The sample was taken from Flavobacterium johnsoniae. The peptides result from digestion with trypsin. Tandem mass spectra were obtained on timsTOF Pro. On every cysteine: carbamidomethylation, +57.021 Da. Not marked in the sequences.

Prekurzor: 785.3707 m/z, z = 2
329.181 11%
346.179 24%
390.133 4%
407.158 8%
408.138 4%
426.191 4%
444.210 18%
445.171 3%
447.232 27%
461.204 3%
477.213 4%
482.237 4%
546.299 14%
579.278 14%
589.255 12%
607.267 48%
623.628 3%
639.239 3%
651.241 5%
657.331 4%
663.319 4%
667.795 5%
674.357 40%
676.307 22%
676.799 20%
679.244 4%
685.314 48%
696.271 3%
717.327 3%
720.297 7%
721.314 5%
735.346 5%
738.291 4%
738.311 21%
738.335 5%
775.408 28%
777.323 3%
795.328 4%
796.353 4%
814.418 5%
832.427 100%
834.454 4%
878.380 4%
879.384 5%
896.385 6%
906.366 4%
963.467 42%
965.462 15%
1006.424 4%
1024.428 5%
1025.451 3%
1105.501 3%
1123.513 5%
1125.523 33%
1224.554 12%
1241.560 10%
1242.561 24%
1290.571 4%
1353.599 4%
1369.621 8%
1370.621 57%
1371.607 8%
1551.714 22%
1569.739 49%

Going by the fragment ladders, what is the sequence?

In neutral form, the 2+ precursor at m/z 785.3707 has a mass of 1568.727 Da.

y ions, from the C-terminus, starting at water plus a proton (19.018):
y(n) 346.179: +327.161 = a gap, not read here
y(n) 447.232: +101.053 = T
y(n) 546.299: +99.067 = V
y(n) 674.357: +128.058 = Q
y(n) 775.408: +101.051 = T
y(n) 832.427: +57.019 = G
y(n) 963.467: +131.040 = M
y(n) 1241.560: +278.093 = a gap (could be D + Y, or F + M, or M + M(+15.99), in either order)
y(n) 1369.621: +128.061 = Q
From the last y ion up to MH+: 200.11 = a gap (could be L/I + S, or T + V, in either order)

b fragments, read from the N-terminus, starting with one proton (1.007):
b(n) 329.181: +328.174 = a gap, not read here
b(n) 444.210: +115.029 = D
b(n) 607.267: +163.057 = Y
b(n) 738.311: +131.044 = M
b(n) 795.328: +57.017 = G
b(n) 896.385: +101.057 = T
b(n) 1024.428: +128.043 = Q
b(n) 1123.513: +99.085 = V
b(n) 1224.554: +101.041 = T
(MH+ - H2O) less the final b ion: 327.17 = a gap, not read here

That gives <200.11>QDYMGTQVT<327.161>; these steps do not settle the rest.

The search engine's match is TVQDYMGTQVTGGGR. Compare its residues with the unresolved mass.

- TV: calculated 200.116, observed 200.11
- GGGR: calculated 327.166, observed 327.161
Its calculated mass is 1568.725 Da, and the precursor gives 1568.727.

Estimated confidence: 0.99
Identified fragments:
* 346.179 = y4
* 447.232 = y5 +T
* 546.299 = y6 +V
* 674.357 = y7 +Q
* 775.408 = y8 +T
* 832.427 = y9 +G
* 963.467 = y10 +M
* 482.237 = y10^2
* 1241.560 = y12 +DY
* 1369.621 = y13 +Q
* 685.314 = y13^2
* 329.181 = b3 +TVQ
* 444.210 = b4 +D
* 607.267 = b5 +Y
* 738.311 = b6 +M
* 795.328 = b7 +G
* 896.385 = b8 +T
* 1024.428 = b9 +Q
* 1123.513 = b10 +V
* 1224.554 = b11 +T
* 657.331 = y7-NH3
* 814.418 = y9-H2O
* 676.307 = y13-H2O^2
* 676.799 = y13-NH3^2
* 426.191 = b4-H2O
* 589.255 = b5-H2O
* 720.297 = b6-H2O
* 777.323 = b7-H2O
* 878.380 = b8-H2O
* 1006.424 = b9-H2O
* 1105.501 = b10-H2O
* 579.278 = a5
* 1569.739 = precursor
* 407.158 = internal-QDY
* 879.384 = b8-H2O isotope